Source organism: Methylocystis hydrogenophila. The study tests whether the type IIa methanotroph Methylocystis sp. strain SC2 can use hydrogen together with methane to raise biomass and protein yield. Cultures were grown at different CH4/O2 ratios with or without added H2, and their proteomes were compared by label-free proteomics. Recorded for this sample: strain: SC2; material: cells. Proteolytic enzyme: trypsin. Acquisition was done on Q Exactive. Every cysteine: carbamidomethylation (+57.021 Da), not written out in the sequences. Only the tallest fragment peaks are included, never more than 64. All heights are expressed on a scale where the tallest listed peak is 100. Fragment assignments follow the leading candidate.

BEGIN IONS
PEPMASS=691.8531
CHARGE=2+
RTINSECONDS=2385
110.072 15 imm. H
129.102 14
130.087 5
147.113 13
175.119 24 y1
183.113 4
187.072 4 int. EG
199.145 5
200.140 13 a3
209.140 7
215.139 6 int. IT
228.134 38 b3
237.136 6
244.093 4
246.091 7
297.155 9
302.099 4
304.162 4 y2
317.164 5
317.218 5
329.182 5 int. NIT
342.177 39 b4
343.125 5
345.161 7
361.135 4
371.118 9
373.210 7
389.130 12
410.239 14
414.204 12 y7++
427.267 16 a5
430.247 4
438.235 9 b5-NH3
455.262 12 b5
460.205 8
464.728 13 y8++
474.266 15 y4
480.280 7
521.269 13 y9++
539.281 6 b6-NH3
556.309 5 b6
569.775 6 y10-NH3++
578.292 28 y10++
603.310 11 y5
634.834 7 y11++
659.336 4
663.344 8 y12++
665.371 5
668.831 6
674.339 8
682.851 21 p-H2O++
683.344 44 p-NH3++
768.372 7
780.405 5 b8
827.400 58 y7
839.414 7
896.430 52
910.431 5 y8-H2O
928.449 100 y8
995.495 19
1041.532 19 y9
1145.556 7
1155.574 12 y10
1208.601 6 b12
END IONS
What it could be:
1) GGLNITHSEGLER (almost certain, 99%)
Mods: none
Elemental formula: C57H95N19O21
Error: -2.4 ppm
Bond coverage: 10 of 12
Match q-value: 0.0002
Neutral mass: 1381.692 Da
Residues the ladder does not order: H7-S8, G10-L11